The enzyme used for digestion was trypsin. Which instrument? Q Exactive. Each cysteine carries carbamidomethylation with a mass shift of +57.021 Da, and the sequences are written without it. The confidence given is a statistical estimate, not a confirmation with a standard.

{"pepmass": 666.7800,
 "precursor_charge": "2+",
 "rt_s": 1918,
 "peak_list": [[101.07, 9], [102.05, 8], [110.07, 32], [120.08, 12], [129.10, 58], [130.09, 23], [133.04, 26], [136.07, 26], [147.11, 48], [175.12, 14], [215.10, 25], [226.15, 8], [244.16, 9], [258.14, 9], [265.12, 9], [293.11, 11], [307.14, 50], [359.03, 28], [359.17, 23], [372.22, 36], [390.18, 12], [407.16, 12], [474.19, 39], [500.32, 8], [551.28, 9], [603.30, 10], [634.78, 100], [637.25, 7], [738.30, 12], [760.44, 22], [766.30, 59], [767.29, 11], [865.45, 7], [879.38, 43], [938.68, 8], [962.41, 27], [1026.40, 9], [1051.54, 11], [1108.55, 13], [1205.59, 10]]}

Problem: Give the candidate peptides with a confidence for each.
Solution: RSDDYELM(ox)CK (confident, 99%)

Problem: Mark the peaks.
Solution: imm. E = 102.05; y1-H2O = 129.10; y1-NH3 = 130.09; imm. C(cam) = 133.04; imm. Y = 136.07; y1 = 147.11; y2 = 307.14; b3 = 359.17; y3-CH4SO = 390.18; b4 = 474.19; prec-CH4SO(2+) = 634.78; b5 = 637.25; a6 = 738.30; b6 = 766.30; b7 = 879.38; b8-CH4SO = 962.41; b8 = 1026.40

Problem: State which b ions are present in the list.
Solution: b3, b4, b5, b6, b7 and b8.

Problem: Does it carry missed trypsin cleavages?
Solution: Cleavage was missed after R1, for a total of 1.

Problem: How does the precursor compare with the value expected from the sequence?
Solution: The calculated m/z equals 666.7816; accordingly, the error equals -2.4 ppm.

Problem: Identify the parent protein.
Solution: MFI2 (MEDL_31881, A0A8S3SAT8), residues 518 to 527.